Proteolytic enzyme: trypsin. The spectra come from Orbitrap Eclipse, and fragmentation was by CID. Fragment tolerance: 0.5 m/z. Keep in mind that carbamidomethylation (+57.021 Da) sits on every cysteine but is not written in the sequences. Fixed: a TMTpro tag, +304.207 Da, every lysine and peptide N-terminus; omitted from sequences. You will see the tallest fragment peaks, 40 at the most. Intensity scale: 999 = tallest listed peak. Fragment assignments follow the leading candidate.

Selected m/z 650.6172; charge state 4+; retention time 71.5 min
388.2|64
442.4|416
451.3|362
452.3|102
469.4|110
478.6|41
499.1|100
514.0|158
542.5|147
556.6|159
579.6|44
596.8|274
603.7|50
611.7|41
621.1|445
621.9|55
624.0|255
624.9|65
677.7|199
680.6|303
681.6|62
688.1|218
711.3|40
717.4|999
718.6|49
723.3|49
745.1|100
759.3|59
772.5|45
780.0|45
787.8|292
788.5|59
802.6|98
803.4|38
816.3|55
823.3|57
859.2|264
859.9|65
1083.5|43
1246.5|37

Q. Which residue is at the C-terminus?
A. K = lysine.

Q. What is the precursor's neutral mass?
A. Take the m/z, subtract 1.00728, multiply what remains by 4, and you get 2598.440 Da.

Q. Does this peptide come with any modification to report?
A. Modifications to report: none.

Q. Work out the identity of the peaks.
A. y2++ (442.4); y1 (451.3); y1 M+1 (452.3); y3++ (499.1); b7++ (514.0); b8++ (542.5); y4++ (556.6); y5++ (621.1); b9++ (624.0); y6++ (677.7); b10++ (680.6); b11++ (745.1); y7++ (759.3); y8++ (787.8); b12++ (802.6); y9++ (823.3); b13++ (859.2); b8 (1083.5); b9 (1246.5)

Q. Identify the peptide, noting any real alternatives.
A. SDPTSYAGYIEDLKK
Estimated probability: 0.99

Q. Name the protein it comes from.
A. Sodium/potassium-transporting ATPase subunit beta-3 (ATP1B3, P54709), residues 98 to 112.